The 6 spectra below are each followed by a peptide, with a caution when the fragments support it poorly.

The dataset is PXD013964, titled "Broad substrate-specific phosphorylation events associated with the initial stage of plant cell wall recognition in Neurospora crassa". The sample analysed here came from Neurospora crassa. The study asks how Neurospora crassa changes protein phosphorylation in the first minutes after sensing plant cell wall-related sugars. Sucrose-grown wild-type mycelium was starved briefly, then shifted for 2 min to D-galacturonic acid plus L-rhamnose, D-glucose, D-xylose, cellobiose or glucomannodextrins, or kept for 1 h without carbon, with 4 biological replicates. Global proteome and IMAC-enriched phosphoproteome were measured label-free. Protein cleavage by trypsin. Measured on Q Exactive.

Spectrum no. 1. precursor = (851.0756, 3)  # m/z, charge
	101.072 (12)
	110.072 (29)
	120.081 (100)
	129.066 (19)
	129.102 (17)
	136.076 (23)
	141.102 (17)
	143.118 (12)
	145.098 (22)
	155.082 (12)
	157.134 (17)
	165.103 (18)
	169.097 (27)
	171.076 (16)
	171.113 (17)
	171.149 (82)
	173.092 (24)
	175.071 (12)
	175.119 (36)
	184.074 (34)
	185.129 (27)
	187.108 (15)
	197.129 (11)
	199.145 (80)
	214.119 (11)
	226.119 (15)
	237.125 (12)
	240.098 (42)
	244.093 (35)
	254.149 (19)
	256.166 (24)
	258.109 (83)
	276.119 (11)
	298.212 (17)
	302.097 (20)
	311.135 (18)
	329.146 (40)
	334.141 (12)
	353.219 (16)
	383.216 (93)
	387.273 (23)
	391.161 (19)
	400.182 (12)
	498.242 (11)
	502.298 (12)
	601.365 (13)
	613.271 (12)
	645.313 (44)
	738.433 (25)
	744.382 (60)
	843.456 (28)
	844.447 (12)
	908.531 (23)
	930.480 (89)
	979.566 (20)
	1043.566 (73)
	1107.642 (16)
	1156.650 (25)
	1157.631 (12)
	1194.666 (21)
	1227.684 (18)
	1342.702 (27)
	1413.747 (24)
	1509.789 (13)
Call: SSTAADDVNEFADAILSVVFDHAR with an M+1 precursor
Assignment confidence: 0.95
Other candidates: SSTAADDVN(+0.98)EFADAILSVVFDHAR 0.05
Chemical formula: C110H168N30O40
Species: Neurospora crassa
Order not shown by the fragments: A4-F11, H22-A23
Peaks accounted for (best match): 110.07 H immonium | 120.08 F immonium | 145.10 internal TA-CO | 155.08 internal TA-H2O | 157.13 internal AI-CO | 169.10 internal SV-H2O | 171.15 internal VV-CO | 173.09 internal TA | 175.07 b2 | 175.12 y1 | 185.13 internal AI | 187.11 internal SV | 199.15 internal VV | 214.12 internal VN | 244.09 internal NE | 258.11 b3-H2O | 276.12 b3 | 298.21 internal AIL | 302.10 internal ADD | 329.15 b4-H2O | 334.14 internal FAD | 383.22 y3 | 391.16 internal NEF | 400.18 b5-H2O | 498.24 y4 | 645.31 y5 | 744.38 y6 | 843.46 y7 | 930.48 y8 | 1043.57 y9 | 1156.65 y10 | 1227.68 y11 | 1342.70 y12 | 1413.75 y13

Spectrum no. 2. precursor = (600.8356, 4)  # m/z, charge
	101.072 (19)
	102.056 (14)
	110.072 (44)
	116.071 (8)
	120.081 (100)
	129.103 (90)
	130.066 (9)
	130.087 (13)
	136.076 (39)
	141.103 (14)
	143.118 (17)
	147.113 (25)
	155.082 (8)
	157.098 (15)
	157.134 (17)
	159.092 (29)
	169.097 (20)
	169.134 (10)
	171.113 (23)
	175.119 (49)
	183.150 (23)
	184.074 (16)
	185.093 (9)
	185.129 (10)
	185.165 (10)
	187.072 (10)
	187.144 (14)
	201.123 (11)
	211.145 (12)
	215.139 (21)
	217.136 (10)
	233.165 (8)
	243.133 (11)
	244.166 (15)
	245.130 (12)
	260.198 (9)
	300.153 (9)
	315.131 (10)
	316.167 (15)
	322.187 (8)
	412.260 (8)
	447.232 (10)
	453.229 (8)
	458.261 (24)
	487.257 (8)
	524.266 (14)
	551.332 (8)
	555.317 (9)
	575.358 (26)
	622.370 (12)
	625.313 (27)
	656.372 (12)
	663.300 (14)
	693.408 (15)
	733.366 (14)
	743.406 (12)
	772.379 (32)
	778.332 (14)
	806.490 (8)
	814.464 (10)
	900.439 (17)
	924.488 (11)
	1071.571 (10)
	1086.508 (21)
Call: KLTDPISTTQDKFHLVPAFLK with an M+1 precursor
Assignment confidence: 0.55
Other candidates: KLTDPISTTQ(+0.98)DKFHLVPAFLK 0.25
Peaks accounted for (best match): 101.07 Q immonium | 110.07 H immonium | 120.08 F immonium | 129.10 y1-H2O | 130.09 y1-NH3 | 147.11 y1 | 260.20 y2 | 316.17 internal PAF | 458.26 b4 | 555.32 b5 | 575.36 y5

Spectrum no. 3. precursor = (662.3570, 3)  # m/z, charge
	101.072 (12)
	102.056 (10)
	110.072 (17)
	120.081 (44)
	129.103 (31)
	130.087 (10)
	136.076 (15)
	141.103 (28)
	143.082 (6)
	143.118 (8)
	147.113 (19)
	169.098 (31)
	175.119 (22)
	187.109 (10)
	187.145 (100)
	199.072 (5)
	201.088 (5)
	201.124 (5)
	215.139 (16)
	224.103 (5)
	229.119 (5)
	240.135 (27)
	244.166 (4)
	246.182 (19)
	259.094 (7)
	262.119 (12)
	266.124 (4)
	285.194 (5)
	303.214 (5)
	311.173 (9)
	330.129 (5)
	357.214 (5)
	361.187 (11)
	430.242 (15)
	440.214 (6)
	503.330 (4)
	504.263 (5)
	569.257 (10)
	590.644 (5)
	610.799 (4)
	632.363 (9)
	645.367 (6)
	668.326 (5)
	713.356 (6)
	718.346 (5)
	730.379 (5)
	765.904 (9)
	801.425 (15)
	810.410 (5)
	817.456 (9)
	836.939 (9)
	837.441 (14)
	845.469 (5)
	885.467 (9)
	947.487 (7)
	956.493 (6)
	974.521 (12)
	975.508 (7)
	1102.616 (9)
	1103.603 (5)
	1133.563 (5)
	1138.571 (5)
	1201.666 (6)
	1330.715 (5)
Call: TLPAAAEEVKENVKEEVK with an M+1 precursor
Assignment confidence: 0.99
Other candidates: none in contention
Chemical formula: C86H146N22O31
Species: Neurospora crassa
Order not shown by the fragments: T1-L2, N12-V13
Peaks accounted for: 102.06 E immonium | 129.10 y1-H2O | 130.09 y1-NH3 | 147.11 y1 | 187.15 a2 | 215.14 b2 | 240.14 internal PAA | 246.18 y2 | 311.17 internal PAAA | 330.13 internal AEE | 357.21 y3-H2O | 440.21 internal PAAAE | 504.26 y4 | 569.26 internal PAAAEE | 590.64 y16^3+ | 632.36 y5 | 730.38 y12^2+ | 765.90 y13^2+ | 801.43 y14^2+ | 836.94 y15^2+ | 837.44 y15^2+ iso1 | 845.47 y7 | 885.47 y16^2+ | 956.49 y8-H2O | 974.52 y8 | 1102.62 y9 | 1201.67 y10 | 1330.72 y11

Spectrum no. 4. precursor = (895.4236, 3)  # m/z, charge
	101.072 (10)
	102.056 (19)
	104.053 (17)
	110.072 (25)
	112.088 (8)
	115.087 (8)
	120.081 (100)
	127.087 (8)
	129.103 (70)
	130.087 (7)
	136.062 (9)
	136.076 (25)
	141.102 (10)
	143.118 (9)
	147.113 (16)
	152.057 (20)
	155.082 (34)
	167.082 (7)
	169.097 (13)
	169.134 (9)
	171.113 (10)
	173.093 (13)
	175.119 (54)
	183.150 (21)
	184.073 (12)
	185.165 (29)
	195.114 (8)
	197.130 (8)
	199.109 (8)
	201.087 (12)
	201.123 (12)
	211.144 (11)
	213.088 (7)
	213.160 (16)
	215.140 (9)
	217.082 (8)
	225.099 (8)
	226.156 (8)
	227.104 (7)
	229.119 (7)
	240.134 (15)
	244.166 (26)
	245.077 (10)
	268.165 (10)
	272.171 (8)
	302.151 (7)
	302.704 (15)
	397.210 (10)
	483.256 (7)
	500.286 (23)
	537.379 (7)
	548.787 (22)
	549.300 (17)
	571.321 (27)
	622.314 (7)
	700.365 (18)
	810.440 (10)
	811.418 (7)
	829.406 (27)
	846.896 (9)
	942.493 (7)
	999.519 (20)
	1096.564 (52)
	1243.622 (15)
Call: LVKT(+79.97)ISEDDEMVFPGIEEAPLDR with an M+1 precursor
Assignment confidence: 0.50
Other candidates: LVKTIS(+79.97)EDDEMVFPGIEEAPLDR with an M+1 precursor 0.50
Species: Neurospora crassa
Peaks accounted for (best match): 102.06 E immonium | 104.05 M immonium | 112.09 R-NH3 immonium | 120.08 F immonium | 127.09 internal PG-CO | 141.10 internal AP-CO | 143.12 internal GI-CO | 155.08 internal PG | 169.10 internal AP | 171.11 internal GI | 173.09 internal EA-CO | 175.12 y1 | 183.15 internal PL-CO | 185.17 a2 | 201.09 internal EA | 201.12 internal IS | 211.14 internal PL | 213.16 b2 | 217.08 internal SE | 229.12 internal LD | 245.08 internal ED | 268.17 internal PGI | 302.15 internal FPG | 397.21 internal PGIE | 483.26 y4-NH3 | 500.29 y4 | 537.38 b5-H3PO4 | 548.79 y10^2+ | 571.32 y5 | 622.31 y11^2+ | 700.37 y6 | 829.41 y7 | 942.49 y8 | 999.52 y9 | 1096.56 y10 | 1243.62 y11

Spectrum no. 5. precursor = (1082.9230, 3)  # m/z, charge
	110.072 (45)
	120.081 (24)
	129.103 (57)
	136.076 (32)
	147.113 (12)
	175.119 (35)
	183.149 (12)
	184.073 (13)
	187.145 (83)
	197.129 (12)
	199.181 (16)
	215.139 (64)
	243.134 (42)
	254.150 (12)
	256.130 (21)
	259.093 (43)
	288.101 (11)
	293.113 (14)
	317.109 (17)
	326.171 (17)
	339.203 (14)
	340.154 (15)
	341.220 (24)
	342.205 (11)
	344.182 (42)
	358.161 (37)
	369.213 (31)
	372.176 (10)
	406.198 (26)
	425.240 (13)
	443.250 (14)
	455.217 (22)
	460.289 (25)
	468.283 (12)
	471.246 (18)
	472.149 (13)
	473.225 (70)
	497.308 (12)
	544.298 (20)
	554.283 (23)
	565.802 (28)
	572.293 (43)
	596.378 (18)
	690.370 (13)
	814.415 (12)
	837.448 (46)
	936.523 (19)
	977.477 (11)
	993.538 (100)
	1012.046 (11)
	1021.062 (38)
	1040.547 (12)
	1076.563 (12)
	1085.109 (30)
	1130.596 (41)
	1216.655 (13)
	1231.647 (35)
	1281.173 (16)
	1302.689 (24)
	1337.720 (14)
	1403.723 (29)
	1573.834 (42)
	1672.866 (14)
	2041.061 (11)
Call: TLEEVIEYVKPSALVGLTATHGVFTESVVR with an M+2 precursor
Assignment confidence: 0.99
Other candidates: none in contention
Chemical formula: C147H238N36O46
Species: Neurospora crassa
Order not shown by the fragments: T1-L2, I6-E7, P11-V15, G16-L17, F24-E26, S27-V29
Peaks accounted for: 110.07 H immonium | 120.08 F immonium | 136.08 Y immonium | 175.12 y1 | 187.15 a2 | 197.13 b2-H2O | 215.14 b2 | 243.13 internal LE | 256.13 internal PSA | 259.09 internal EE | 293.11 internal EY | 326.17 b3-H2O | 341.22 internal ALVG | 342.21 internal EVI | 344.18 b3 | 358.16 internal EEV | 369.21 internal PSAL | 372.18 internal LEE | 406.20 internal IEY | 455.22 b4-H2O | 460.29 y4 | 468.28 internal PSALV | 471.25 internal LEEV | 473.23 b4 | 544.30 a5 | 554.28 b5-H2O | 565.80 y10^2+ | 572.29 b5 | 814.42 b7 | 837.45 y7 | 936.52 y8 | 977.48 b8 | 993.54 y9 | 1012.05 y20-H2O^2+ | 1021.06 y20^2+ | 1085.11 y21^2+ | 1130.60 y10 | 1231.65 y11 | 1302.69 y12 | 1403.72 y13 | 1573.83 y15

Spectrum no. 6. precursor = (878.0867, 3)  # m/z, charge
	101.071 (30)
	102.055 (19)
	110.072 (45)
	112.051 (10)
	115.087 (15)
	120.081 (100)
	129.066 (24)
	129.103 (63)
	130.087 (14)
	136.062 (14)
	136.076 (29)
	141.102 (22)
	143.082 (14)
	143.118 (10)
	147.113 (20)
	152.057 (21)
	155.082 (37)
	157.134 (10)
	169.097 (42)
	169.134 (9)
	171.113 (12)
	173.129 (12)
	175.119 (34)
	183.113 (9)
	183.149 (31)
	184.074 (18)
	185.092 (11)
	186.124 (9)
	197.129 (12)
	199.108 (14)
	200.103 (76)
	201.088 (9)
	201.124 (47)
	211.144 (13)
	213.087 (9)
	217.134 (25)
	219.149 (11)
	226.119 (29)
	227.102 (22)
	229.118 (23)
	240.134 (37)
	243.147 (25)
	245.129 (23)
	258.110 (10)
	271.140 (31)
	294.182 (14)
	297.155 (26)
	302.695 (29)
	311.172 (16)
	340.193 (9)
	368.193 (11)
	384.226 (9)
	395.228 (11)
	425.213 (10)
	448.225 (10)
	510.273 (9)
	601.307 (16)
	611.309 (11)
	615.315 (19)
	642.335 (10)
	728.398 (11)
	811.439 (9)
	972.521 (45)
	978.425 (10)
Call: GAAAPAQQEESPELS(+79.97)LPFIGYTFK with an M+1 precursor
Assignment confidence: 0.55
Other candidates: GAAAPAQQEES(+79.97)PELSLPFIGYTFK with an M+1 precursor 0.35
Species: Neurospora crassa
Peaks accounted for (best match): 101.07 a2 | 102.06 E immonium | 120.08 F immonium | 129.07 b2 | 129.10 y1-H2O | 130.09 y1-NH3 | 136.08 Y immonium | 147.11 y1 | 200.10 b3 | 240.13 internal AAP | 243.15 a4 | 271.14 b4 | 294.18 y2 | 297.16 internal PAQ | 311.17 internal AAAP | 368.19 b5 | 395.23 y3 | 425.21 internal PAQQ | 615.32 y5 | 728.40 y6 | 972.52 y8